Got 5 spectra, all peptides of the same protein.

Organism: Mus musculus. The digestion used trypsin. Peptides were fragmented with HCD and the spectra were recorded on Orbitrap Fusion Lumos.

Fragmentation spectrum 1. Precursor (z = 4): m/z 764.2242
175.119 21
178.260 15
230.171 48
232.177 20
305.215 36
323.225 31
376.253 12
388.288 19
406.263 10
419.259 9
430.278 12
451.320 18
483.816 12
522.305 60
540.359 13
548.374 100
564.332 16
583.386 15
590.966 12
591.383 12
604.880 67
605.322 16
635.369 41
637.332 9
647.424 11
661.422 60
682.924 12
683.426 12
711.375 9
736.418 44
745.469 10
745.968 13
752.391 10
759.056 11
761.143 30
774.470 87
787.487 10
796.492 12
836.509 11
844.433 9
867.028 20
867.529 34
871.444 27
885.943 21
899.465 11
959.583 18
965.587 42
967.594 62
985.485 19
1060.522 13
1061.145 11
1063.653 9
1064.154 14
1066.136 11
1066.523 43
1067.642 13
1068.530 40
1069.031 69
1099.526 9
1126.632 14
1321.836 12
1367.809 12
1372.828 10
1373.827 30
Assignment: [TMTpro]-AGTK[TMTpro]IELPATVTGK[TMTpro]PEPK[TMTpro] (0.99)
Marked peaks:
451.320	y1
548.374	y2
774.470	y4
682.924	y7++
867.028	y11++
376.253	b1
483.816	b4++
540.359	b5++
604.880	b6++
1321.836	b7
661.422	b7++
745.469	b9++
591.383	int(GTK[TMTpro])
305.215	intact tag
683.426	y7++ isotope
745.968	b9++ isotope
867.529	y11++ isotope

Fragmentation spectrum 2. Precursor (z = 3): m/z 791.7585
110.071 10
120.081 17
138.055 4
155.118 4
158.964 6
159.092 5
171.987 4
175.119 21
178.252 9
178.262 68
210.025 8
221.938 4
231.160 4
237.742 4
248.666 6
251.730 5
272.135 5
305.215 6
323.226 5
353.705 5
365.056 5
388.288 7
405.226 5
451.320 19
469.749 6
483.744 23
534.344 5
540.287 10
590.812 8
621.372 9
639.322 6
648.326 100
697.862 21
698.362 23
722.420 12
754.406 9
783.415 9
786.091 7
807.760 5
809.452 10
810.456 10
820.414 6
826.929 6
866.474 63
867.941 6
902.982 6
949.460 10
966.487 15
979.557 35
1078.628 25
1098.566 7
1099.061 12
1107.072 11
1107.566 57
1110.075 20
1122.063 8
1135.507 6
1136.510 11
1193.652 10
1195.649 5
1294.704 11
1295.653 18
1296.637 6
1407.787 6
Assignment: [TMTpro]-RMNMEITDVLGSTSLFVR (0.99)
Marked peaks:
175.119	y1
534.344	y4
621.372	y5
722.420	y6
809.452	y7
405.226	y7++
866.474	y8
979.557	y9
1078.628	y10
1193.652	y11
1294.704	y12
1407.787	y13
231.160	b1++
353.705	b3++
966.487	b5
483.744	b5++
540.287	b6++
590.812	b7++
1295.653	b8
648.326	b8++
697.862	b9++
754.406	b10++
820.414	b4-NH3
949.460	b5-NH3
639.322	b8-H2O++
867.941	b13-H2O++
786.091	p-NH3+++
120.081	imm F
305.215	intact tag
698.362	b9++ isotope

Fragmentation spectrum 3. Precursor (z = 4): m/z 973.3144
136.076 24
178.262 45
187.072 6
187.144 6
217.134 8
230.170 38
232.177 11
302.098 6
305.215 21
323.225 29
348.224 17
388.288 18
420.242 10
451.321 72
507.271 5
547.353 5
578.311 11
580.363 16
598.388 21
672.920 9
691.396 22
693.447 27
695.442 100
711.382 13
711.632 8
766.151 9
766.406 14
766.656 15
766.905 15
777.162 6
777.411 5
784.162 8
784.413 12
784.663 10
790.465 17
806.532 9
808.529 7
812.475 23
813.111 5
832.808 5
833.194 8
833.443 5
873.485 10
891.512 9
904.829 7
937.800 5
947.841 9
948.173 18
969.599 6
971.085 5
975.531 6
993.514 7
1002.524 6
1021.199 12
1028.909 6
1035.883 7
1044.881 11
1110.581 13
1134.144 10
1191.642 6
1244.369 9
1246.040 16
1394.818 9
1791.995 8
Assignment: [TMTpro]-DSALVTWNK[TMTpro]PNDGGK[TMTpro]PITNYILEK[TMTpro] (0.99)
Marked peaks:
451.321	y1
580.363	y2
693.447	y3
806.532	y4
969.599	y5
1394.818	y9
971.085	y12++
1134.144	y15++
420.242	b1
507.271	b2
578.311	b3
691.396	b4
790.465	b5
891.512	b6
1191.642	b8
812.475	b9++
975.531	b12++
832.808	b15+++
1028.909	b20+++
547.353	int(GGK[TMTpro])
136.076	imm Y
305.215	intact tag

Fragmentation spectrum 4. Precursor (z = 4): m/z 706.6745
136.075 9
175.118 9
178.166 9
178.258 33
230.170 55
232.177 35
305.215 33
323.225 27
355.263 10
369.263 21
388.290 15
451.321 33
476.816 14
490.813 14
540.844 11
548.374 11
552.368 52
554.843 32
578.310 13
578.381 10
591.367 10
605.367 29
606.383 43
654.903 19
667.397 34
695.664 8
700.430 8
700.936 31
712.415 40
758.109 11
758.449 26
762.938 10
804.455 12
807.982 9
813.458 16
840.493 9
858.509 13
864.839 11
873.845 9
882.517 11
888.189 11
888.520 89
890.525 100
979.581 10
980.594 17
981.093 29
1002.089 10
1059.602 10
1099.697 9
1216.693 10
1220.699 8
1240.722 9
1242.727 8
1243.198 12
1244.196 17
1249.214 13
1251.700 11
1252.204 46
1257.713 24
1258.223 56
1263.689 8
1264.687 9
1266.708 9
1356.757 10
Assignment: [TMTpro]-K[TMTpro]GWQTVDTTVK[TMTpro]DTK[TMTpro] (0.99)
Marked peaks:
451.321	y1
552.368	y2
667.397	y3
1099.697	y4
700.936	y7++
758.449	y8++
807.982	y9++
858.509	y10++
369.263	b1++
490.813	b3++
554.843	b4++
605.367	b5++
654.903	b6++
712.415	b7++
762.938	b8++
813.458	b9++
758.109	b12+++
804.455	b9-H2O++
305.215	intact tag

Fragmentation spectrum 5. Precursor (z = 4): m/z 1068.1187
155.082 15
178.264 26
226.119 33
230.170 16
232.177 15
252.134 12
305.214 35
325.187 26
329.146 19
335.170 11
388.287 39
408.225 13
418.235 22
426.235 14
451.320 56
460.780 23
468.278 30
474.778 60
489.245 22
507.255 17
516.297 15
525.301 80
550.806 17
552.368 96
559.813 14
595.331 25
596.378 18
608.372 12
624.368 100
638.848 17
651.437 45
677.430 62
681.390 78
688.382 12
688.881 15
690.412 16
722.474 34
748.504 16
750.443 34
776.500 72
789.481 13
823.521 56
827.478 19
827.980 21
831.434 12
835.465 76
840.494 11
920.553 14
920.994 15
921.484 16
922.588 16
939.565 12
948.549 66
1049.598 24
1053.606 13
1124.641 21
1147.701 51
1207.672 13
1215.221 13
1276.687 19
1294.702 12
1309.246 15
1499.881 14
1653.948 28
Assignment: [TMTpro]-YGVGPGITSASVVANYPFK[TMTpro]VPGPPGTPQVTAVTK[TMTpro] (0.90)
Marked peaks:
451.320	y1
552.368	y2
651.437	y3
722.474	y4
823.521	y5
922.588	y6
1147.701	y8
1499.881	y12
750.443	y12++
1653.948	y14
827.478	y14++
1215.221	y18++
468.278	b1
525.301	b2
624.368	b3
681.390	b4
835.465	b6
948.549	b7
1049.598	b8
1207.672	b10
1294.702	b11
1276.687	b11-H2O
596.378	a3
920.553	a7
155.082	int(GP)
226.119	int(PQ)
252.134	int(PGP)
325.187	int(PQV)
426.235	int(TPQV)
507.255	int(PGPPGT)
677.430	int(PFK[TMTpro])
776.500	int(PFK[TMTpro]V)
840.494	int(YPFK[TMTpro])
305.214	intact tag
827.980	y14++ isotope

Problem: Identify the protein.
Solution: Titin (Ttn, A2ASS6).